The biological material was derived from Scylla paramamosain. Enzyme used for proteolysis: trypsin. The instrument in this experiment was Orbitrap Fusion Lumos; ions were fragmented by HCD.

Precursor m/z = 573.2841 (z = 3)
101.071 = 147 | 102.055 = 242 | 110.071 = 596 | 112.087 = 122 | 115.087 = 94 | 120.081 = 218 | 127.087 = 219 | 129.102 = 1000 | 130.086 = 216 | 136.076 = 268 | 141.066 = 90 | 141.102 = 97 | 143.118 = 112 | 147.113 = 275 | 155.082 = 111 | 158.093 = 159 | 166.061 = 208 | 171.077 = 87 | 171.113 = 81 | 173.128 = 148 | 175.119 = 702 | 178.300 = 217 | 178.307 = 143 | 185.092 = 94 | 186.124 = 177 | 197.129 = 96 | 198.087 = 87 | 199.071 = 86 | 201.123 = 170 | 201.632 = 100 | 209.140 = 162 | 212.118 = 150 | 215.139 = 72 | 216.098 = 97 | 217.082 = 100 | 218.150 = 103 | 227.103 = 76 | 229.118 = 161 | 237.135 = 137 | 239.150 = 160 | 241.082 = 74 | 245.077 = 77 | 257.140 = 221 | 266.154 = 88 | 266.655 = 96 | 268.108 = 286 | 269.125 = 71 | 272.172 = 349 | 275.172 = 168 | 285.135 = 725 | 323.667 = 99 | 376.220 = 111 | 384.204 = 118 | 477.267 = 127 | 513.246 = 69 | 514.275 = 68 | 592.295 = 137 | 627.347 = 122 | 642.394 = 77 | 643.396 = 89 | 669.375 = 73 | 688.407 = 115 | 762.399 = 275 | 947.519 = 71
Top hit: FHVEEEGKGIDTTGAK
Certainty: near certain
Error: -0.8 ppm | Matched intensity: 43% | Protein match: Phosphoglycerate kinase (O3P69_008036, A0AAW0T060) | Measured neutral mass: 1716.830 Da
Peaks accounted for:
| m/z | ion |
|---|---|
| 102.06 | imm E |
| 110.07 | imm H |
| 120.08 | imm F |
| 129.10 | y1-H2O |
| 130.09 | y1-NH3 |
| 147.11 | y1 |
| 201.12 | y2-NH3 |
| 218.15 | y2 |
| 257.14 | a2 |
| 275.17 | y3 |
| 285.14 | b2 |
| 376.22 | y4 |
| 384.20 | b3 |
| 477.27 | y5 |
| 513.25 | b4 |
| 592.30 | y6 |
| 762.40 | y8 |
| 947.52 | y10 |